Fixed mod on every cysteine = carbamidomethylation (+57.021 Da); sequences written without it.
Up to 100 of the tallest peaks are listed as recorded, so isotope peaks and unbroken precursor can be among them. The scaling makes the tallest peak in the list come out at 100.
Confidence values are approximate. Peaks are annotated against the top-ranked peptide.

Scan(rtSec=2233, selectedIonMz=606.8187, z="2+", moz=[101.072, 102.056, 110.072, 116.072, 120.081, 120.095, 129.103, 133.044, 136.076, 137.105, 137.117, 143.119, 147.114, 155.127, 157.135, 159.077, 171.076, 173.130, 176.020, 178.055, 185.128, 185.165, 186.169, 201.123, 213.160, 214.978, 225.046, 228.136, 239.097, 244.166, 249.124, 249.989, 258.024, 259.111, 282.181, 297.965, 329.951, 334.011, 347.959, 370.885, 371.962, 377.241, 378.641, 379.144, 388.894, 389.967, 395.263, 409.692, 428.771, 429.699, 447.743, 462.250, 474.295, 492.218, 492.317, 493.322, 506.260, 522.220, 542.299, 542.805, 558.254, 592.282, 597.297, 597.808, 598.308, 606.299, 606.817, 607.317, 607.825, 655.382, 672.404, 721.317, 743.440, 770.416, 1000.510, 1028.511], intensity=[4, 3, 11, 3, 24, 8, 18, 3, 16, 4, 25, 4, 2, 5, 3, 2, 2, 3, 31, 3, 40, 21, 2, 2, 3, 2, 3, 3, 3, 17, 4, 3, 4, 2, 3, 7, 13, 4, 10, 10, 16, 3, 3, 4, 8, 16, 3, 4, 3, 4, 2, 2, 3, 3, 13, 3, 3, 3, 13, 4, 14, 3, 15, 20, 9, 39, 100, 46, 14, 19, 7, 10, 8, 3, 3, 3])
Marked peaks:
185.128	y1
395.263	y3
492.317	y4
655.382	y5
770.416	y6
542.299	y8++
558.254	b4
721.317	b5
409.692	b6++
1028.511	b8
259.111	b2-H2O
102.056	a1
249.124	a2
1000.510	a8
597.808	p-H2O++
606.817	p++
592.282	int. FR[Label:13C(6)15N(4)]DY
120.081	immonium F
136.076	immonium Y
493.322	y4 M+1
542.805	y8++ M+1
598.308	p-H2O++ M+1
607.317	p++ M+1
Assignment: EFR[Label:13C(6)15N(4)]DYPPLR[Label:13C(6)15N(4)]
Confidence in the match: 0.99
Mods: a heavy SILAC label on R3 and a heavy SILAC label on R9 | Elemental formula: C43[13C]12H81N7[15N]8O15 | Calculated monoisotopic mass: 1211.6202 Da | Error: +2.2 ppm | Cleavages seen: 6 of 8 | Source protein: Very-long-chain enoyl-CoA reductase (TECR, Q9NZ01) | Location: 292-300 | Measured neutral mass: 1211.623 Da | Stretches of unproven order: F2-R3, P7-L8

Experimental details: Sample details: organism: Homo sapiens; hepatitis C virus; strain: Huh7.5; material: cell lysate streptavidin pull-down; extract: biotinylated proteins, streptavidin enrichment, in-gel trypsin digest. Digested with trypsin. Spectra were recorded on Q Exactive using HCD fragmentation.